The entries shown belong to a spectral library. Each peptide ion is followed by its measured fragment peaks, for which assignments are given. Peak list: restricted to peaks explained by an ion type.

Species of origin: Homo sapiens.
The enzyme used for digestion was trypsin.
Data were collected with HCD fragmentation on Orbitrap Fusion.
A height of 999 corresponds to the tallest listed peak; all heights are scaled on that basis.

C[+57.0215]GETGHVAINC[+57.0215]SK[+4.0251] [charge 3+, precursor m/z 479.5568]
133.043 402 a1
133.127 126 y1-H2O
151.137 82 y1
167.092 95 internal GH-CO
190.064 84 a2
195.088 141 internal GH
218.059 159 b2
238.169 126 y2
275.080 100 internal NC[+57.0215]
294.156 91 internal GHV
296.135 171 internal TGH
312.614 71 b6-H2O++
321.618 284 b6++
347.101 113 b3
398.201 266 y3
454.205 152 b9-H2O++
466.748 198 y8++
487.160 88 b5-H2O
495.215 94 y4-NH3
505.172 88 b5
511.235 77 b10-H2O++
512.242 437 y4
545.786 149 y10++
601.302 138 y11-H2O++
610.302 72 y11++
614.238 102 a6
624.219 71 b6-H2O
625.329 356 y5
638.819 275 y12++
642.231 248 b6
696.365 999 y6
795.436 525 y7
Estimated confidence: 99%

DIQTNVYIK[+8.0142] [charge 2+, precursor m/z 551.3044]
136.075 154 immonium Y
137.116 97 y1-H2O
155.127 103 y1
201.124 999 a2
229.118 69 b2
268.211 127 y2
315.165 57 internal TNV
428.248 108 y7-H2O++
431.275 196 y3
443.225 81 internal QTNV
644.382 117 y5
745.436 265 y6
855.487 62 y7-H2O
856.461 224 y7-NH3
873.495 321 y7
Estimated confidence: 99%